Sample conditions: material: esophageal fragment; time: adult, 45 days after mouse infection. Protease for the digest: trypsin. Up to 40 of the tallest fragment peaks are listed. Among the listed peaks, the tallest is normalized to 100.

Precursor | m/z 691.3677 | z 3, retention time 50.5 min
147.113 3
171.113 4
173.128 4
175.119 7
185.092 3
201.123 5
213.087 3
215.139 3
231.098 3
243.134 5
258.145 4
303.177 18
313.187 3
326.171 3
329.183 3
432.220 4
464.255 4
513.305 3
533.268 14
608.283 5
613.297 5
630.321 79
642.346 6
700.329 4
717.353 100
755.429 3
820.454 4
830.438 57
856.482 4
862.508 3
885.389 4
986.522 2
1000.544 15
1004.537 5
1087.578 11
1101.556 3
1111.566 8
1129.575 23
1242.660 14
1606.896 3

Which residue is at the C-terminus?
Arginine, written R.

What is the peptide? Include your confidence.
AKEALELTESGLLSPTEQR [0.99]

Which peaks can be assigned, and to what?
171.113 -> int. GL, 173.128 -> int. LS-CO, 175.119 -> y1, 185.092 -> int. SP, 201.123 -> int. LS, 213.087 -> int. TE-H2O, 215.139 -> int. LT, 231.098 -> int. TE, 243.134 -> int. LE, 258.145 -> int. KE, 303.177 -> y2, 329.183 -> b3, 432.220 -> y3, 513.305 -> b5, 533.268 -> y4, 613.297 -> y5-NH3, 630.321 -> y5, 642.346 -> b6, 700.329 -> y6-NH3, 717.353 -> y6, 755.429 -> b7, 830.438 -> y7, 856.482 -> b8, 1000.544 -> y9, 1087.578 -> y10, 1111.566 -> b11-H2O, 1129.575 -> b11, 1242.660 -> b12

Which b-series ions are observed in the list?
b3, b5, b6, b7, b8, b11 and b12.

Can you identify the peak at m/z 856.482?
You are looking at b8 at m/z 856.482, which corresponds to the first 8 residues (AKEALELT), charge 1+.

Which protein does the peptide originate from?
Dynein heavy chain, cytoplasmic (A0A3Q0KQP0), residues 1323 to 1341; it is shared, with other genes numbering 3.

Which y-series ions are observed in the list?
y1, y2, y3, y4, y5, y6, y7, y9 and y10.